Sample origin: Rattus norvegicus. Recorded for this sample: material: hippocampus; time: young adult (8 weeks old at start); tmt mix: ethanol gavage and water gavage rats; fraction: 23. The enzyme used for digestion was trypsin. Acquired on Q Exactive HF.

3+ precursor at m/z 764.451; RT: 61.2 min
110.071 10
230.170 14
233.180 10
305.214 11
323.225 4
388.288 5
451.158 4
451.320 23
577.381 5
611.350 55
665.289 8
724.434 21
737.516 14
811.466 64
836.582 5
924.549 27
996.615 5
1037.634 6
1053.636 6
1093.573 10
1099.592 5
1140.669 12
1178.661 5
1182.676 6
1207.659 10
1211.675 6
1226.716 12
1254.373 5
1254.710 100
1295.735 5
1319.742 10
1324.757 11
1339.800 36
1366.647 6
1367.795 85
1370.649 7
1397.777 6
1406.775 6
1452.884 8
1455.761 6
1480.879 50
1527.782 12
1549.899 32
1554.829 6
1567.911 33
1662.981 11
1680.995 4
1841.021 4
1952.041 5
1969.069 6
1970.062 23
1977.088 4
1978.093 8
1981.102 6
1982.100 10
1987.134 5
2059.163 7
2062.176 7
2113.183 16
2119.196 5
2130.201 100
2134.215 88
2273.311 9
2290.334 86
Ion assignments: y1 +K[+304.2071] at 451.32; y2 +C[+57.0215] at 611.35; y3 +I at 724.43; y4 +S at 811.47; y5 +L at 924.55; y6 +L at 1037.63; y9 +GSN at 1295.74; y10 +C[+57.0215] at 1455.76; y11 +V at 1554.83; b1 +[+304.2071]-K[+304.2071] at 737.52; b2 +V at 836.58; b3 +C[+57.0215] at 996.62; b4 +G at 1053.64; b5 +S at 1140.67; b6 +N at 1254.71; b7 +L at 1367.80; b8 +L at 1480.88; b9 +S at 1567.91; b10 +I at 1681.00; b11 +C[+57.0215] at 1841.02; b9-18 at 1549.90; b10-18 at 1662.98; a6 at 1226.72; a7 at 1339.80; a8 at 1452.88; cleaved tag at 305.21
Interpretation: [+304.2071]-K[+304.2071]VC[+57.0215]GSNLLSIC[+57.0215]K[+304.2071]
Confidence in the match: near certain, 99%
Modified residues: a TMTpro tag on the N-terminus, a TMTpro tag on K1, carbamidomethylation on C3, carbamidomethylation on C11 and a TMTpro tag on K12
Monoisotopic mass: 2290.3323 Da
Explained intensity: 54%
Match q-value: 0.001
Neutral mass: 2290.331 Da
Termini: one end was not made by the enzyme
Order taken from the database: none